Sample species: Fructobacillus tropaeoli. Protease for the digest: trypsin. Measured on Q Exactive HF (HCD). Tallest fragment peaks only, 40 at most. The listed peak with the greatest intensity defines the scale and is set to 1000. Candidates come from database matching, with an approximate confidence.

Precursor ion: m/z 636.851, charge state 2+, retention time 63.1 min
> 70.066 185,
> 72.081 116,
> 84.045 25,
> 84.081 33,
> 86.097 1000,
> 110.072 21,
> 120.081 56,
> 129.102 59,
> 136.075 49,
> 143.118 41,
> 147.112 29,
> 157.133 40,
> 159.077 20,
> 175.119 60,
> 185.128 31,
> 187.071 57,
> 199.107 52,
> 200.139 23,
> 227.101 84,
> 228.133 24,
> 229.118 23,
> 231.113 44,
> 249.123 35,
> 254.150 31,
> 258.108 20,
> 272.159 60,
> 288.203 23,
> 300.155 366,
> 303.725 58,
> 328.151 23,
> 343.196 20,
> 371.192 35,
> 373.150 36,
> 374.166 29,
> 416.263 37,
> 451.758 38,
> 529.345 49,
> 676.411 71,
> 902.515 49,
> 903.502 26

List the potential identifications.
ADLAPEFLQIR
Est. probability: 0.99
Alternative assignments: none

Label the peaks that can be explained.
70.066: P immonium; 84.045: E-H2O immonium; 86.097: L/I immonium; 120.081: F immonium; 157.133: int(LA-CO); 159.077: a2; 175.119: y1; 185.128: int(LA); 187.071: b2; 199.107: int(PE-CO); 227.101: int(PE); 229.118: int(DL); 272.159: a3; 288.203: y2; 300.155: b3; 343.196: a4; 371.192: b4; 416.263: y3; 451.758: y7++; 529.345: y4; 676.411: y5; 902.515: y7

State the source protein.
Homoserine kinase (thrB, A0ABM9MSB2), residues 221 to 231.